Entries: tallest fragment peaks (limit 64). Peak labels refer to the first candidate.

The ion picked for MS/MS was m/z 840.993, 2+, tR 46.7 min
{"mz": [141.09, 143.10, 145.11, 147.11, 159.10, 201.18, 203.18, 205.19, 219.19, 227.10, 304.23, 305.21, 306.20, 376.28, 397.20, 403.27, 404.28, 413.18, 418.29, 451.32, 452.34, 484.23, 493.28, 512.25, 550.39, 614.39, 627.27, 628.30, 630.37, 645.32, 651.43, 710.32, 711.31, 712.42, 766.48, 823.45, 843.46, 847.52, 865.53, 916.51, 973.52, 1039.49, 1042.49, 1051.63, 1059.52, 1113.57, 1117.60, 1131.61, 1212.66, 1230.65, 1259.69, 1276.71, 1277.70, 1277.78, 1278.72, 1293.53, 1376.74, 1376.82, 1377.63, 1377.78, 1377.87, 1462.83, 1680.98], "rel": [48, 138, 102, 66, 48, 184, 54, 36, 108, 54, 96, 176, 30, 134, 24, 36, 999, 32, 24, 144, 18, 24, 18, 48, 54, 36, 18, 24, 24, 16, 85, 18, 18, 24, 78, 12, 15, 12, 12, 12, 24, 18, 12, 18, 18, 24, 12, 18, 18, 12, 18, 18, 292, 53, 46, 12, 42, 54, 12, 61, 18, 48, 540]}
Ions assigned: {"451.32": "y1 +K[+304.2054]", "550.39": "y2 +V", "651.43": "y3 +T", "865.53": "y5 +VD", "1051.63": "y6 +W", "1277.70": "y8 +PE", "404.28": "b1 +[+304.2054]-V", "630.37": "b3 +PE", "1131.61": "b7", "1230.65": "b8 +V", "847.52": "y5-H2O", "1259.69": "y8-H2O", "1113.57": "b7-H2O", "1212.66": "b8-H2O", "376.28": "a1", "1680.98": "precursor", "227.10": "int(PE)", "512.25": "int(PEWV)", "305.21": "cleaved tag"}
Candidates, best first:
1. [+304.2054]-VPEWVDTVK[+304.2054]	0.99
Monoisotopic mass: 1679.9708 Da; Matched intensity: 60%; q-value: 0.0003; From protein: Small ribosomal subunit protein eS19 (RPS19, P39019); Position in protein: 30-38

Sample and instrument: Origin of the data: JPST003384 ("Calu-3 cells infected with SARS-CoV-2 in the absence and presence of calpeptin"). Origin (species): Homo sapiens. Sample details: strain: Calu-3; material: cells. The digest was prepared with trypsin. The measurements were made on TripleTOF 5600.